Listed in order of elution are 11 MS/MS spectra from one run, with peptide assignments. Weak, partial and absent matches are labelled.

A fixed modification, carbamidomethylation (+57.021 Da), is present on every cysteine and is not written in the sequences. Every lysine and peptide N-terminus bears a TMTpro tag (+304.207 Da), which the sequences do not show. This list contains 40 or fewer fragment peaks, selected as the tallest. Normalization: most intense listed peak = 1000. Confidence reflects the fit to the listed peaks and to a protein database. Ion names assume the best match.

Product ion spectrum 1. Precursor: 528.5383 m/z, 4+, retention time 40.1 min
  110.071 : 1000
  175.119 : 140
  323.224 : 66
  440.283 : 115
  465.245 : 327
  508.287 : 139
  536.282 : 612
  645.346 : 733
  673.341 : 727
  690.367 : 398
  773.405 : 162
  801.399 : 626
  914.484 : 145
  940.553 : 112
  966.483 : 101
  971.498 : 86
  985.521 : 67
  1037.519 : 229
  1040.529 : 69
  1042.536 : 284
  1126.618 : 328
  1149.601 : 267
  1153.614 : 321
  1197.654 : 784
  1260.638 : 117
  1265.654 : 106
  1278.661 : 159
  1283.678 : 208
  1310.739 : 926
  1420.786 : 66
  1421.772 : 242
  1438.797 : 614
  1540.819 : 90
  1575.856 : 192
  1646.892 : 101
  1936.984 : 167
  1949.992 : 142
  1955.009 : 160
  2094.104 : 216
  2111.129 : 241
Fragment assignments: none made
Suggested sequence: no peptide assigned
Precursor neutral mass: 2110.124 Da

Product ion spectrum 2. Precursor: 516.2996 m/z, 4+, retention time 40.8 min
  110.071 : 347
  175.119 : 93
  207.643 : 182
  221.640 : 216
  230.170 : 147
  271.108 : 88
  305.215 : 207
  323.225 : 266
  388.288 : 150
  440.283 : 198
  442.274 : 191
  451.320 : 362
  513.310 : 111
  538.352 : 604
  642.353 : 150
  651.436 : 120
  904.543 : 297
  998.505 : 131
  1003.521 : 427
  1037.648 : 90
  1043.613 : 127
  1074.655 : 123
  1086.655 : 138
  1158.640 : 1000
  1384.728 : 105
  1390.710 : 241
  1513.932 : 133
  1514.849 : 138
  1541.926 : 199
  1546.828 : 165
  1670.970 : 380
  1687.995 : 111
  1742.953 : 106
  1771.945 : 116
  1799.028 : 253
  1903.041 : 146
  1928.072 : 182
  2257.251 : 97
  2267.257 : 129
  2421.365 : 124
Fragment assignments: none made
Suggested sequence: unknown
Precursor neutral mass: 2061.169 Da

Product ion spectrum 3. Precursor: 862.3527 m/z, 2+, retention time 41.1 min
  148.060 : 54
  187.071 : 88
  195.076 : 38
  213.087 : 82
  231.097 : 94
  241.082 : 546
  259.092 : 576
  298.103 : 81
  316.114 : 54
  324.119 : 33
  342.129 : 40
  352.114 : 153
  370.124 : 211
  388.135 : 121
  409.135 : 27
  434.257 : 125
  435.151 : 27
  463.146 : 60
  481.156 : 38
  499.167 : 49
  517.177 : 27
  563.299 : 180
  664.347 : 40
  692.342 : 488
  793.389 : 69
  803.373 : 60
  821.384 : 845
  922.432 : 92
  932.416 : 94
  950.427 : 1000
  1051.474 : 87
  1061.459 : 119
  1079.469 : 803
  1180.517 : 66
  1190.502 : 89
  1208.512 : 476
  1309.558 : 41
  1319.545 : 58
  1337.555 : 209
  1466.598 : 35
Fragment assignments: none made
Suggested sequence: no reliable match
Precursor neutral mass: 1722.691 Da

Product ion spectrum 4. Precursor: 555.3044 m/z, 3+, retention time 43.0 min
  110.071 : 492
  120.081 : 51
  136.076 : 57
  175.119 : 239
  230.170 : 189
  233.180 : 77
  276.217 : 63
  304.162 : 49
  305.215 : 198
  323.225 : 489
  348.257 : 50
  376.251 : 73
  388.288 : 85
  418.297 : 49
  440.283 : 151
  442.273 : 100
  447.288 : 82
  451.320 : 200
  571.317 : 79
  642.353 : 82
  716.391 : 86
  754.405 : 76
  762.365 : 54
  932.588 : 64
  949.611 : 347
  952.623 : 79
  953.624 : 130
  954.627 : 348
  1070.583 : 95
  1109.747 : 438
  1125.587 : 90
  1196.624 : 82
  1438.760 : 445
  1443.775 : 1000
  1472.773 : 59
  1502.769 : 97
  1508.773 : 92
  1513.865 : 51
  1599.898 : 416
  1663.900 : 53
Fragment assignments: none made
Suggested sequence: no confident match
Precursor neutral mass: 1662.891 Da

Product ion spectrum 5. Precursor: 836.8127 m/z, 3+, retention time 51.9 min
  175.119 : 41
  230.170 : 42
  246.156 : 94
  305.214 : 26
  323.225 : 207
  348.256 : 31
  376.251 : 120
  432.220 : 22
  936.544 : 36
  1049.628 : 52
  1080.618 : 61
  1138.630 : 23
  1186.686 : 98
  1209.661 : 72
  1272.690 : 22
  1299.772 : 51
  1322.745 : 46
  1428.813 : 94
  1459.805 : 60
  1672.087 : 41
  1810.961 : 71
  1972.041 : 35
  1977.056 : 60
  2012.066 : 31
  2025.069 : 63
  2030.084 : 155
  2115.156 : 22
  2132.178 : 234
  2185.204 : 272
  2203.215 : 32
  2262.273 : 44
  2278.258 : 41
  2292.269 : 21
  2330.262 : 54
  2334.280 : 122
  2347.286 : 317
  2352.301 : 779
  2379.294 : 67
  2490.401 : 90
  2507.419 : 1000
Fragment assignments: none made
Suggested sequence: unassigned
Precursor neutral mass: 2507.416 Da

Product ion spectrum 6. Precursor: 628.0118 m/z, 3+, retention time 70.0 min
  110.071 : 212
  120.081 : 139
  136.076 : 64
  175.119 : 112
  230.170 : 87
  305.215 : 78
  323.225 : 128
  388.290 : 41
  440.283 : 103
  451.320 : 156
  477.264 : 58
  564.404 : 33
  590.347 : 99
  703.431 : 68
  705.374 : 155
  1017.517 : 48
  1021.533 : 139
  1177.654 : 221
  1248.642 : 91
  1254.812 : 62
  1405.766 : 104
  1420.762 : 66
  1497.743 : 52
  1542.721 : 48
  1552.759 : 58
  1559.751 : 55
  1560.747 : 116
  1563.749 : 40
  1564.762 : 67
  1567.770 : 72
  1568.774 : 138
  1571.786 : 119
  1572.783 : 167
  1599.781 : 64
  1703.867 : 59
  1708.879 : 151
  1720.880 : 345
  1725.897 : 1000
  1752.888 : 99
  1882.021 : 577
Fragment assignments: 175.119 y1, 1405.766 y12, 477.264 b2, 590.347 b3, 703.431 b4, 1882.021 parent, 136.076 imm Y, 305.215 cleaved tag
Suggested sequence: GDLLEYINAVSDLR
Estimated confidence: 30%
Close rivals: none in contention
Precursor neutral mass: 1881.014 Da

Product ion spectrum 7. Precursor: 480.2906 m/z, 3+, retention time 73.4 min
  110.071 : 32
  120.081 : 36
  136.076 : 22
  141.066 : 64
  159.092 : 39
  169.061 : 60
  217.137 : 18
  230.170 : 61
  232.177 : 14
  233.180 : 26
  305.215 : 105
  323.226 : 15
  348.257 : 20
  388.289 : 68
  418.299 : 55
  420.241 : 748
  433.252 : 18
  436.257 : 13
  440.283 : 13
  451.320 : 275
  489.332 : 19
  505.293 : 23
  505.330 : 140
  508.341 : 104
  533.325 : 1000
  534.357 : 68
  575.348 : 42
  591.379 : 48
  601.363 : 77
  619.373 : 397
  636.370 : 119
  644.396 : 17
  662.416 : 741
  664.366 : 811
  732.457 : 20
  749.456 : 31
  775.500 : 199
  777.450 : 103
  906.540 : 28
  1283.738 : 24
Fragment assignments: 451.320 y1, 662.416 y3, 775.500 y4, 420.241 b1, 664.366 b3, 777.450 b4, 636.370 a3, 749.456 a4, 305.215 cleaved tag
Suggested sequence: DMLINPK
Estimated confidence: 35%
Close rivals: DLMINPK, 20%
Two adjacent residues could be the other way round.
Precursor neutral mass: 1437.850 Da

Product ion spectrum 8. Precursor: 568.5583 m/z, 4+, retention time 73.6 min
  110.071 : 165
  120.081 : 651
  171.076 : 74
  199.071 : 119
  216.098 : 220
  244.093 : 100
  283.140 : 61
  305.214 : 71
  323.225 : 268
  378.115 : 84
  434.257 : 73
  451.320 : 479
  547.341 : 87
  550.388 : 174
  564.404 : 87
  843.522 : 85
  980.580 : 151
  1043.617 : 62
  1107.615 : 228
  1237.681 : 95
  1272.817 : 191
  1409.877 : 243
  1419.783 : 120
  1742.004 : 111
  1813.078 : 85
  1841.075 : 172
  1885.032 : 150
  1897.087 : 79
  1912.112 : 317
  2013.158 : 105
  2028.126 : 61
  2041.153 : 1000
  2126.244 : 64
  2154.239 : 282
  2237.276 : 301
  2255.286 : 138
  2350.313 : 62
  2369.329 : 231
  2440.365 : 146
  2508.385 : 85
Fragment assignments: none made
Suggested sequence: unassigned
Precursor neutral mass: 2270.204 Da

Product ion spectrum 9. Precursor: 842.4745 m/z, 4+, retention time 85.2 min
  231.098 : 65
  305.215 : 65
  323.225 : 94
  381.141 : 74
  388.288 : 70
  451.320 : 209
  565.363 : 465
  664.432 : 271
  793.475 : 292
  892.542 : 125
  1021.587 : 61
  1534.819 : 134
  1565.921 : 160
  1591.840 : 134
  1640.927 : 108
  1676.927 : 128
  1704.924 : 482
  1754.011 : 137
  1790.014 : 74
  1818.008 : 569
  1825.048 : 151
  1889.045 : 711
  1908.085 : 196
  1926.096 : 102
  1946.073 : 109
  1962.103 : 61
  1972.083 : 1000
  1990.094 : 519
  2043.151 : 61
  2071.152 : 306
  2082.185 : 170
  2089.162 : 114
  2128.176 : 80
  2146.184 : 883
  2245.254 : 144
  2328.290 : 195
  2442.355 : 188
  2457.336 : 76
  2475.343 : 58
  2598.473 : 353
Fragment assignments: none made
Suggested sequence: unknown
Precursor neutral mass: 3365.869 Da

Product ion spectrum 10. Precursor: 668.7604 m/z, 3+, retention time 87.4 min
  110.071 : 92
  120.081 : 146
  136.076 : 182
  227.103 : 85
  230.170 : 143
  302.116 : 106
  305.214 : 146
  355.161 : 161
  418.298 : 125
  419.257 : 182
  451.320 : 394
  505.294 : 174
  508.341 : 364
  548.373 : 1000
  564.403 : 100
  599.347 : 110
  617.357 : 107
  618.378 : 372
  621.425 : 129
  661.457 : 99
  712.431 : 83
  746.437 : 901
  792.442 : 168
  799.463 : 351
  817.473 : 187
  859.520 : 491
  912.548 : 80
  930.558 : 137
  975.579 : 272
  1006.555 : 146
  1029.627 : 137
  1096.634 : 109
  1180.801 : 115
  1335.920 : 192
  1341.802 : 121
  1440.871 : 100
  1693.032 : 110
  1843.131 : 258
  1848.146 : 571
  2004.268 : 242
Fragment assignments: 451.320 y1, 564.403 y2, 1440.871 b7, 712.431 b7-17^2, 2004.268 parent, 120.081 imm F, 305.214 cleaved tag
Suggested sequence: FEKISNIIK
Estimated confidence: 40%
Close rivals: LIVPNSTAGLIIGK, 35%
More than one sequence is compatible with the scan.
Precursor neutral mass: 2003.259 Da

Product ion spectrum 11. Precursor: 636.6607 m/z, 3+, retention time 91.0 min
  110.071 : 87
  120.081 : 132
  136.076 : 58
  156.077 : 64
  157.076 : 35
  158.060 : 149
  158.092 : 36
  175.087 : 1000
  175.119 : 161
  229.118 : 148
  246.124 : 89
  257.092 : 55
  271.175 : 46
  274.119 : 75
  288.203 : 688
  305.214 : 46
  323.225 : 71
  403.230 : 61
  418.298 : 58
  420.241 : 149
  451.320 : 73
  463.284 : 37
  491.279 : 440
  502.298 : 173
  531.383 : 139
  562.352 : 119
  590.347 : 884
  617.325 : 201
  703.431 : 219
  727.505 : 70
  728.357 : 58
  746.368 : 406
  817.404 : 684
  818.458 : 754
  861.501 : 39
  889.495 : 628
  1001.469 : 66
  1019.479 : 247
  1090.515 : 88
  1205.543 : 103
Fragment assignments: none made
Suggested sequence: not identified
Precursor neutral mass: 1906.960 Da

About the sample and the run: Material from Rattus norvegicus was analysed. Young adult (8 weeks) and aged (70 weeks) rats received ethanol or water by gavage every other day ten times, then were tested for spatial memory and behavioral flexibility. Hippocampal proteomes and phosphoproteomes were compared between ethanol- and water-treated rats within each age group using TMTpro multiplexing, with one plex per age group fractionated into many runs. Sample details: material: hippocampus; time: young adult (8 weeks old at start); tmt mix: ethanol gavage and water gavage rats; fraction: 9. The digest was prepared with trypsin. The data come from Q Exactive HF.